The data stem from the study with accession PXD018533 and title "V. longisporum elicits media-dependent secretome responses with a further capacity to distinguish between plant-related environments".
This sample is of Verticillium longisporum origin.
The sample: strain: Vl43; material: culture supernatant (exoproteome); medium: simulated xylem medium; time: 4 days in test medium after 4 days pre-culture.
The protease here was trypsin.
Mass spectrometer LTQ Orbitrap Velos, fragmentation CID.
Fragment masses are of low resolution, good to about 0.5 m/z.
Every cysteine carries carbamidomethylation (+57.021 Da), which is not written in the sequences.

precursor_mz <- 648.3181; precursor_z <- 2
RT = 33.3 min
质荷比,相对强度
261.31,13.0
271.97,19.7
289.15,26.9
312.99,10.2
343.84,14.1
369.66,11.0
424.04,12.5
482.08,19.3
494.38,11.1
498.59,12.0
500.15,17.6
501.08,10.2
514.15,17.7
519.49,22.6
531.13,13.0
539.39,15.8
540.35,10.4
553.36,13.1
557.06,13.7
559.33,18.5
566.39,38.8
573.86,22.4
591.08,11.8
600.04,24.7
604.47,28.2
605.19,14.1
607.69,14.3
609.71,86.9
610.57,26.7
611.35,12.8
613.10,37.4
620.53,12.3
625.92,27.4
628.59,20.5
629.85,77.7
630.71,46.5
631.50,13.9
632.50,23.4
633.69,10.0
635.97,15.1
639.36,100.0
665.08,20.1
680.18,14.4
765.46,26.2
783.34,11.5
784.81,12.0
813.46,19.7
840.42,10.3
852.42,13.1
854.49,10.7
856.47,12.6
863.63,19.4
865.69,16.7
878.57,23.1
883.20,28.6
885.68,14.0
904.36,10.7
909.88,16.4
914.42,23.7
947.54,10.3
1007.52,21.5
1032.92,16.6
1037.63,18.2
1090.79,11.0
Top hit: CQEILIDNYK
Assignment confidence: very strong, 98%
Mods: only the fixed ones
Molecular formula: C56H90N14O19S
Theoretical neutral mass: 1294.6227 Da
Error: -0.8 ppm
Bond coverage: 4 of 9
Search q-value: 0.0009
Neutral mass: 1294.622 Da
Order taken from the database: C1-Q2, D7-K10
Peak labels:
- 271.97: b2-NH3
- 289.15: b2
- 514.15: b4-NH3
- 531.13: b4
- 539.39: y4
- 639.36: parent-H2O 2+
- 765.46: y6
- 854.49: b7-H2O
- 878.57: y7
- 1007.52: y8